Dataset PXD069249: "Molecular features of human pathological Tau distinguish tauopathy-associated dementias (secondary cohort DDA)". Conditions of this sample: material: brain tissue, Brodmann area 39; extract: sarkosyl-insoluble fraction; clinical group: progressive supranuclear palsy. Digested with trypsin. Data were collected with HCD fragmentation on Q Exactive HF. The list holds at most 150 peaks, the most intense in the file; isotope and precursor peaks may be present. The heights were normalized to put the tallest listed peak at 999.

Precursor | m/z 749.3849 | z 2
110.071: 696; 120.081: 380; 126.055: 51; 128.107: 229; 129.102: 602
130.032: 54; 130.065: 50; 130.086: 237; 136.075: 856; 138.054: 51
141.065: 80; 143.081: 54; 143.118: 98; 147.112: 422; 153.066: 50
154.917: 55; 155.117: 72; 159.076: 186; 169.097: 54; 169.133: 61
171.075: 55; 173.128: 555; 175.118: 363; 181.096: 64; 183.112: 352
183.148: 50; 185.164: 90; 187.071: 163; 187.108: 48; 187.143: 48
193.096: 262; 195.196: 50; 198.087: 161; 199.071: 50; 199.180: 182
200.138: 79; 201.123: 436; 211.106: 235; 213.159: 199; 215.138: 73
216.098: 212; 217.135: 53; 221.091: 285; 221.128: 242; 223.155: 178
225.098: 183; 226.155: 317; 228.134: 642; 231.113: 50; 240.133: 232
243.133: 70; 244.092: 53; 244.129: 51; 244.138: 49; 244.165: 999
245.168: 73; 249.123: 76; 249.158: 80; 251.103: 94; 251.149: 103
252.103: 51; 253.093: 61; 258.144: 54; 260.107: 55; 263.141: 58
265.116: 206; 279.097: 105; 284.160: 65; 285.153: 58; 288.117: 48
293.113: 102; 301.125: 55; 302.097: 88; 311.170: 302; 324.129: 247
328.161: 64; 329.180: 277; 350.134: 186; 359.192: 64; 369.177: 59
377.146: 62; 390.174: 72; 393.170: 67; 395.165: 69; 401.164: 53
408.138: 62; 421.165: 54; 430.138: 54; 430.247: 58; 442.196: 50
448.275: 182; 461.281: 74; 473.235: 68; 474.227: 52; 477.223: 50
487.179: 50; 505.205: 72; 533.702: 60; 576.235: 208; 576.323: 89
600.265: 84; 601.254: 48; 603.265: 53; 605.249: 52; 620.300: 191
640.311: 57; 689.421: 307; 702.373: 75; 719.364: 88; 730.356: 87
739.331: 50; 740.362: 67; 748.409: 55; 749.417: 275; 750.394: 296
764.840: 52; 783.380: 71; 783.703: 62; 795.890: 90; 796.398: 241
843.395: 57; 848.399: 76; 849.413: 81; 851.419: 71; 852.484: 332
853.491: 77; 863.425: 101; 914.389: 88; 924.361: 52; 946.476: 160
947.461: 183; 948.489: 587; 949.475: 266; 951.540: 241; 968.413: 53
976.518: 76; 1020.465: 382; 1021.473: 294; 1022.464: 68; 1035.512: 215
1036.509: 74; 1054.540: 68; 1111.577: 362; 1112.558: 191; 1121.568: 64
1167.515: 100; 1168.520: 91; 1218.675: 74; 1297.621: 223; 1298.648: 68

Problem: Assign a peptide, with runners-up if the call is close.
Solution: {"VTGEGCVYLQTSLK": "99%"}

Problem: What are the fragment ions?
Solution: 129.102 y1-H2O, 130.086 y1-NH3, 136.075 imm Y, 147.112 y1, 173.128 a2, 183.112 b2-H2O, 201.123 b2, 240.133 b3-H2O, 244.092 internal GEG, 258.144 b3, 260.107 internal GCV, 288.117 internal TGE, 369.177 b4-H2O, 448.275 y4, 576.323 y5, 640.311 y12-H2O++, 689.421 y6, 740.362 precursor-H2O++, 852.484 y7, 853.491 y7 isotope, 951.540 y8, 1054.540 y9, 1111.577 y10, 1297.621 y12
Probably mixed in: LNTFGDEVFNDPK/2 at m/z 748.36, with 228.134 b2, 244.165 y2, 329.180 b3, 359.192 y3, 473.235 y4, 620.300 y5, 1020.465 y9